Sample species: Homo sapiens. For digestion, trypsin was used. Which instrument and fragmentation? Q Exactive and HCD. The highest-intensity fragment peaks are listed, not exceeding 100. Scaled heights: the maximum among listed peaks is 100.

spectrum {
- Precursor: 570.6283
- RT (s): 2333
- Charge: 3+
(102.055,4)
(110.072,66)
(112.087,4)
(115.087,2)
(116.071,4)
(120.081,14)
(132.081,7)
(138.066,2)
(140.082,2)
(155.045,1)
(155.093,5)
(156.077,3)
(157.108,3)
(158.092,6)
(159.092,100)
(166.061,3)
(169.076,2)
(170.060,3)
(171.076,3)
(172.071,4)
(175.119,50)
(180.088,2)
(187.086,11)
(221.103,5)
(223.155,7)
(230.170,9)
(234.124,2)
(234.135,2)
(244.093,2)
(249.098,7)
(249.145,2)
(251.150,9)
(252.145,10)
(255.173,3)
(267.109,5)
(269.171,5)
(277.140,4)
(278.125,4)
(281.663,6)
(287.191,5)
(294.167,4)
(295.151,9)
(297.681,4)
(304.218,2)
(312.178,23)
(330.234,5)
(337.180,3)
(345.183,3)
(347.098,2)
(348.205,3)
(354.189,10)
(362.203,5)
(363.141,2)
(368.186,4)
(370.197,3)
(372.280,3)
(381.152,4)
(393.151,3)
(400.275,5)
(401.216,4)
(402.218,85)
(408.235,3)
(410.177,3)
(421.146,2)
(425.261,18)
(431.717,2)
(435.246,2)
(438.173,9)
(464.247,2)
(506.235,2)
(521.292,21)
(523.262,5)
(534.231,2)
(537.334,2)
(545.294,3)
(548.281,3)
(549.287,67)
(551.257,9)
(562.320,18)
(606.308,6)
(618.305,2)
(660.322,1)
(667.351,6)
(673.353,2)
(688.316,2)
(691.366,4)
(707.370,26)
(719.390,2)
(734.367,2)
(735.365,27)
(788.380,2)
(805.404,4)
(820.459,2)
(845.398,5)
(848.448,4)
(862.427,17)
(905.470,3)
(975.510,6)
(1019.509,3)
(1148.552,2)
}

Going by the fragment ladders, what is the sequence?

Converting the precursor at m/z 570.6283 (3+) to neutral mass gives 1708.863 Da.

y series, reading in from the C-terminus, initial value water plus a proton (19.018):
y1 175.119: +156.101 = R
y2 312.178: +137.059 = H
y3 425.261: +113.083 = L/I
y4 562.320: +137.059 = H
y5 691.366: +129.046 = E
y6 805.404: +114.038 = N
y7 862.427: +57.023 = G
y8 975.510: +113.083 = L/I
Remaining mass between the last y ion and MH+: 734.36 = unidentified residues

b series, N-terminal residue first, counted from a proton (1.007):
b1 287.191: +286.184 = G with the terminal +229.16
b2 402.218: +115.027 = D
b3 549.287: +147.069 = F
b4 735.365: +186.078 = W
b5 848.448: +113.083 = L/I
b6 905.470: +57.022 = G
b7 1019.509: +114.039 = N
b8 1148.552: +129.043 = E

The peptide [TMT6plex]-GDFWLGNEHIHR is the match, with a theoretical mass of 1708.864 Da. The mass differences alone cannot distinguish L from I.

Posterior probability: 99%
Fragment annotation:
m/z 175.12: y1 +R
m/z 312.18: y2 +H
m/z 425.26: y3 +I
m/z 562.32: y4 +H
m/z 281.66: y4++
m/z 691.37: y5 +E
m/z 805.40: y6 +N
m/z 862.43: y7 +G
m/z 431.72: y7++
m/z 975.51: y8 +L
m/z 287.19: b1 +[TMT6plex]-G
m/z 402.22: b2 +D
m/z 549.29: b3 +F
m/z 735.37: b4 +W
m/z 848.45: b5 +L
m/z 905.47: b6 +G
m/z 1019.51: b7 +N
m/z 1148.55: b8 +E
m/z 157.11: y1-H2O
m/z 158.09: y1-NH3
m/z 294.17: y2-H2O
m/z 295.15: y2-NH3
m/z 408.24: y3-NH3
m/z 545.29: y4-NH3
m/z 673.35: y5-H2O
m/z 337.18: y5-H2O++
m/z 788.38: y6-NH3
m/z 845.40: y7-NH3
m/z 521.29: a3
m/z 707.37: a4
m/z 820.46: a5
m/z 172.07: internal GN
m/z 223.16: internal HI-CO
m/z 244.09: internal NE
m/z 249.10: internal EH-H2O
m/z 251.15: internal HI
m/z 267.11: internal EH
m/z 363.14: internal NEH-H2O
m/z 381.15: internal NEH
m/z 438.17: internal GNEH
m/z 102.06: Imm-E
m/z 110.07: Imm-H
m/z 112.09: Imm-R-NH3
m/z 120.08: Imm-F
m/z 159.09: Imm-W
m/z 230.17: tag ion